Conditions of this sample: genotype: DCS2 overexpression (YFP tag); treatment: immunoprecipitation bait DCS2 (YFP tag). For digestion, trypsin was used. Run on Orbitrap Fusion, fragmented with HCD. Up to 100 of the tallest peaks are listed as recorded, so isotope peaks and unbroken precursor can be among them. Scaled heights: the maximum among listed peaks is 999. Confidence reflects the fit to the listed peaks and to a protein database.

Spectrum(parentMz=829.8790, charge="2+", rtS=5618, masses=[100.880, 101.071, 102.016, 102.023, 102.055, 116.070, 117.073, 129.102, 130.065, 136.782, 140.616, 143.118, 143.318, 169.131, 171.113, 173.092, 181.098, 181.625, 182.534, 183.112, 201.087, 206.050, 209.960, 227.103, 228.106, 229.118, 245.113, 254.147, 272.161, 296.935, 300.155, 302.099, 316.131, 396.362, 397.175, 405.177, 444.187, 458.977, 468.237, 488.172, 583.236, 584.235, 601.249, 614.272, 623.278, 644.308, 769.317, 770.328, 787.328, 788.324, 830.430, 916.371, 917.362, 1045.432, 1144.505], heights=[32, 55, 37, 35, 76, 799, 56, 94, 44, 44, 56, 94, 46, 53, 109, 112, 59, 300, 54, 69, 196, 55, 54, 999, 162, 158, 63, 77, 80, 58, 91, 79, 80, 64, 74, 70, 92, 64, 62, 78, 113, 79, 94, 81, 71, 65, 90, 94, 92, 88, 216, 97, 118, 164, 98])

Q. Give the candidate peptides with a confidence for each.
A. EAVDGEWEQVTAVEP, probability 99%

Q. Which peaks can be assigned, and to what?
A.
101.071 immonium Q
102.055 a1+
116.070 y1+
117.073 y1+ iso1
143.118 internal AV-CO
171.113 internal AV
173.092 a2+
201.087 b2+
227.103 y2-H2O+
228.106 y2-H2O+ iso1
229.118 internal VE
245.113 y2+
272.161 a3+
300.155 b3+
302.099 internal DGE
316.131 internal EW
397.175 b4-H2O+
444.187 internal WEQ
583.236 b6-H2O+
584.235 b6-H2O+ iso1
601.249 b6+
769.317 b7-H2O+
787.328 b7+
788.324 b7+ iso1
916.371 b8+

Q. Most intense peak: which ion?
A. You are looking at y2-H2O+ at m/z 227.103, which corresponds to the last 2 residues (EP), charge 1+ after loss of water.

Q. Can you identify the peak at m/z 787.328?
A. What appears at m/z 787.328 is b7+, namely the first 7 residues (EAVDGEW), charge 1+.

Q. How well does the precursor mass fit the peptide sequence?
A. Theoretical m/z = 829.8808, thus error = -2.2 ppm.

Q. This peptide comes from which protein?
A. Protein transport protein SEC13 homolog B (SEC13B, O64740), residues 288 to 302.